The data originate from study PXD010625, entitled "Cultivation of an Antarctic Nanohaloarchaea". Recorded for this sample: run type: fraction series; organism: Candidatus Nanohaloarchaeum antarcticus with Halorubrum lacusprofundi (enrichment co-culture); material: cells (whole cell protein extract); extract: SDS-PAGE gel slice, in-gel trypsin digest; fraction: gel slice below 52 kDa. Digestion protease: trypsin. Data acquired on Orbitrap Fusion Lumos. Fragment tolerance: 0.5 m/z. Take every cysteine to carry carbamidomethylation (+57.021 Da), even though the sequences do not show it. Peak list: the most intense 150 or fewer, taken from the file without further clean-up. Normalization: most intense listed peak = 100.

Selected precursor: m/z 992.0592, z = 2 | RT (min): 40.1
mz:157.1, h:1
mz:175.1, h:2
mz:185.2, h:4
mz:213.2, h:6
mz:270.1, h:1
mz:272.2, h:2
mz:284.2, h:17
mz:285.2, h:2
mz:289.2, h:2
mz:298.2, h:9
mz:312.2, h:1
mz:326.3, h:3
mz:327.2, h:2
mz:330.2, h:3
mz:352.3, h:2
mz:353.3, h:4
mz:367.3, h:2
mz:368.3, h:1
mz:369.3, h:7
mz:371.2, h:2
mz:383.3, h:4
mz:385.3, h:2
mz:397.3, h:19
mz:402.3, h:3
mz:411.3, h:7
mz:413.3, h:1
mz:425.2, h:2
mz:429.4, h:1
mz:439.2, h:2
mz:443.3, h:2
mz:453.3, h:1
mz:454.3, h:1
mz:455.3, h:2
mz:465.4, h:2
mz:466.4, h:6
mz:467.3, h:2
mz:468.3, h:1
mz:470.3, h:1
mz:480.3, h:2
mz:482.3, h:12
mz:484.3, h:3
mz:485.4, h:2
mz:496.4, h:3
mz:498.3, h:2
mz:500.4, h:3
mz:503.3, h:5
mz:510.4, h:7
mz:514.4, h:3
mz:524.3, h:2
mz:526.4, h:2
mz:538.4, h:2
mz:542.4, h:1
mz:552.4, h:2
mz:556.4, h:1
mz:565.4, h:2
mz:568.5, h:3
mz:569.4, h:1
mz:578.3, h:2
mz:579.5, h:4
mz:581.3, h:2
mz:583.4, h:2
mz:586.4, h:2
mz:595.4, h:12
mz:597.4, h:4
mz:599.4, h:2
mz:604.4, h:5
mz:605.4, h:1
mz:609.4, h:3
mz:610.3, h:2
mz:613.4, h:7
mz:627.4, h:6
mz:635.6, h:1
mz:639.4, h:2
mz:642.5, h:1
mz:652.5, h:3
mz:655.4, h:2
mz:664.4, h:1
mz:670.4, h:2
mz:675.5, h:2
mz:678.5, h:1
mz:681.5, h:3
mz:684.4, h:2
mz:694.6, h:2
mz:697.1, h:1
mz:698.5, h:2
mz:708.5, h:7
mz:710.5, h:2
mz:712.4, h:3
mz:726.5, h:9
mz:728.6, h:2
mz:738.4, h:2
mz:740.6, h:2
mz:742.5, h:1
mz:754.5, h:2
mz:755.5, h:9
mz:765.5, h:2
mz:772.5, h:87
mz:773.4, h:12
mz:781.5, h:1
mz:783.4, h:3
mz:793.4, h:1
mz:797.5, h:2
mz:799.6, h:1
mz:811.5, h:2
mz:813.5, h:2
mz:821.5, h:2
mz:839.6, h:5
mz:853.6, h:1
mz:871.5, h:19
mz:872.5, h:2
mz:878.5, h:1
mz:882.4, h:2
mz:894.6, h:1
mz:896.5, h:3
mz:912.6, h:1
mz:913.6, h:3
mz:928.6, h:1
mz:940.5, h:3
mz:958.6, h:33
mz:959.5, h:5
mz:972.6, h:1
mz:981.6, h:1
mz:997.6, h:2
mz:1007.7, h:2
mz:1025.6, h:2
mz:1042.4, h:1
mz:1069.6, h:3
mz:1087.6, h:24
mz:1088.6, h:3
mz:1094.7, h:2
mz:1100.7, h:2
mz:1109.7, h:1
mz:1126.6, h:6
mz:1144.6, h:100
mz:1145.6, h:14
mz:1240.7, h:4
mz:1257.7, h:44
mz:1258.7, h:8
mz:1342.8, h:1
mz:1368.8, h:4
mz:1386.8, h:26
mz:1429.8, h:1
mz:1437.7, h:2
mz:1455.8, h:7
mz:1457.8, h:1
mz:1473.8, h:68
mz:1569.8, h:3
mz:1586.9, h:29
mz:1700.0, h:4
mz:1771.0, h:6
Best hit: VIALLSELGESVPATTINR, 99%
Calculated monoisotopic mass: 1982.1048 Da | Cleavages seen: 17 of 18 | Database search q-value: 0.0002 | Precursor neutral mass: 1982.104 Da | Order not shown by the fragments: V1-I2
What each peak is: 175.1 y1, 289.2 y2, 402.3 y3, 503.3 y4, 604.4 y5, 675.5 y6, 772.5 y7, 871.5 y8, 958.6 y9, 1087.6 y10, 1144.6 y11, 1257.7 y12, 1386.8 y13, 1473.8 y14, 1586.9 y15, 1700.0 y16, 1771.0 y17, 213.2 b2, 284.2 b3, 397.3 b4, 510.4 b5, 597.4 b6, 726.5 b7, 839.6 b8, 896.5 b9, 755.5 y7-NH3, 940.5 y9-H2O, 1069.6 y10-H2O, 1126.6 y11-H2O, 1240.7 y12-NH3, 1368.8 y13-H2O, 1455.8 y14-H2O, 1569.8 y15-NH3, 579.5 b6-H2O, 708.5 b7-H2O, 1094.7 b11-H2O, 185.2 a2, 369.3 a4, 482.3 a5, 698.5 a7, 811.5 a8, 605.4 y5 M+1, 773.4 y7 M+1, 872.5 y8 M+1, 959.5 y9 M+1, 1088.6 y10 M+1, 1145.6 y11 M+1, 1258.7 y12 M+1